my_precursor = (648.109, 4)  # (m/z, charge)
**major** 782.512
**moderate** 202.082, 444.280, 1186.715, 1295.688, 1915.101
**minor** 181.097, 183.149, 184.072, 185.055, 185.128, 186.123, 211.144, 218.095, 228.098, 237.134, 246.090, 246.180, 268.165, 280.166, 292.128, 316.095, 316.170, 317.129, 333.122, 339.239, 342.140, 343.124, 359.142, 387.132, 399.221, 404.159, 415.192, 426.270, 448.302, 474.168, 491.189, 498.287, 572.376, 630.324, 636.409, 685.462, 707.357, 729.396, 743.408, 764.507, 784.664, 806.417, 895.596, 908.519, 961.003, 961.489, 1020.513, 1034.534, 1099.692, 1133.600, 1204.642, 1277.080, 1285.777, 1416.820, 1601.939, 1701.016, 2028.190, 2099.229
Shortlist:
* SASNMAIVDVK[+57.0215]MVSGFIPLKPTVK [80%]
Measured neutral mass: 2588.407 Da
Matched peaks: 246.180 [y2] | 444.280 [y4] | 572.376 [y5] | 685.462 [y6] | 782.512 [y7] | 895.596 [y8] | 448.302 [y8++] | 1099.692 [y10] | 1186.715 [y11] | 1285.777 [y12] | 1416.820 [y13] | 1601.939 [y14] | 1701.016 [y15] | 908.519 [y16++] | 1915.101 [y17] | 2028.190 [y18] | 2099.229 [y19] | 491.189 [b5] | 426.270 [y4-H2O] | 764.507 [y7-H2O] | 228.098 [b3-H2O] | 342.140 [b4-H2O] | 343.124 [b4-NH3] | 474.168 [b5-NH3] | 183.149 [internal-IP-CO] | 184.072 [internal-SN-H2O] | 185.128 [internal-AI] | 202.082 [internal-SN] | 211.144 [internal-IP] | 218.095 [internal-NM-CO] | 246.090 [internal-NM] | 292.128 [internal-SGF] | 316.170 [internal-MAI] | 317.129 [internal-NMA] | 333.122 [internal-SNM] | 339.239 [internal-PLK] | 399.221 [internal-AIVD] | 404.159 [internal-ASNM] | 636.409 [internal-PLKPTV]

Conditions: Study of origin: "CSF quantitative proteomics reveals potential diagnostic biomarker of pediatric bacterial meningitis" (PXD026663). Material from Homo sapiens was analysed. Experimental condition: material: cerebrospinal fluid. Proteins were cut into peptides with trypsin. Spectrometer: Q Exactive. Fragment m/z values are singly charged equivalents where a charge could be assigned, and as recorded otherwise.